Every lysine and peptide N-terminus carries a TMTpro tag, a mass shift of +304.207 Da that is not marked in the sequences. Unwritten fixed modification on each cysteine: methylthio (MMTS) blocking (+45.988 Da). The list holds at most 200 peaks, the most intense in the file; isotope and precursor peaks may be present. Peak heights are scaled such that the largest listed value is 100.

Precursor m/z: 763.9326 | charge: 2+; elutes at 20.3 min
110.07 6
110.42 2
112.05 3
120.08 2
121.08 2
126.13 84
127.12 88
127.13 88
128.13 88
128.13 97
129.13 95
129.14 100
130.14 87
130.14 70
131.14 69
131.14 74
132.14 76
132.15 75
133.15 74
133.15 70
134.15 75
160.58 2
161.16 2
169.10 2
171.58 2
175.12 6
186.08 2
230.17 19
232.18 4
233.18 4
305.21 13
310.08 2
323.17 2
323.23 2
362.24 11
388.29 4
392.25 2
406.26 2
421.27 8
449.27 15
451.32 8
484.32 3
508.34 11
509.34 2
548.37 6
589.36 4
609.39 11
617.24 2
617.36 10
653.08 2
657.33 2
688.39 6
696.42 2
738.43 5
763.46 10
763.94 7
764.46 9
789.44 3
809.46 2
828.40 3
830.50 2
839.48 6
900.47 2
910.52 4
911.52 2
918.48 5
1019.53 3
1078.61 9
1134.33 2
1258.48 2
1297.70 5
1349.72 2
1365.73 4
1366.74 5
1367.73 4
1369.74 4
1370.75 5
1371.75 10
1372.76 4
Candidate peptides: {"GSPAATETGK": "99%"}
Modifications: only the fixed ones | Chemical formula: C53[13C]14H113N13[15N]4O22 | Intensity explained: 90% | Bonds covered: 8 of 9 | Protein: Partner of Y14 and mago (PYM1, Q9BRP8) | Location: 5-14 | Residues the ladder does not order: P3-A4
Peak annotations: y1 at 451.32, y2 at 508.34, y3 at 609.39, y4 at 738.43, y5 at 839.48, y6 at 910.52, y8 at 1078.61, b1 at 362.24, b2 at 449.27, b4 at 617.36, b5 at 688.39, b6 at 789.44, b7 at 918.48, b8 at 1019.53, b7-H2O at 900.47, a2 at 421.27, a4 at 589.36, precursor(2+) at 763.94, PA internal at 169.10, whole tag at 305.21, reporter at 126.13, reporter at 127.12, reporter at 127.13, reporter at 128.13, reporter at 128.13, reporter at 129.13, reporter at 129.14, reporter at 130.14, reporter at 130.14, reporter at 131.14, reporter at 131.14, reporter at 132.14, reporter at 132.15, reporter at 133.15, reporter at 133.15, reporter at 134.15, y2 iso1 at 509.34, y6 iso1 at 911.52

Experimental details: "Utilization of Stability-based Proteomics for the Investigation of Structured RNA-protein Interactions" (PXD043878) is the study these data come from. The biological material was derived from Homo sapiens. Sample details: strain: LNCaP; material: nuclear lysate. Proteins were digested with trypsin. Fragmentation: HCD; instrument: Orbitrap Exploris 480.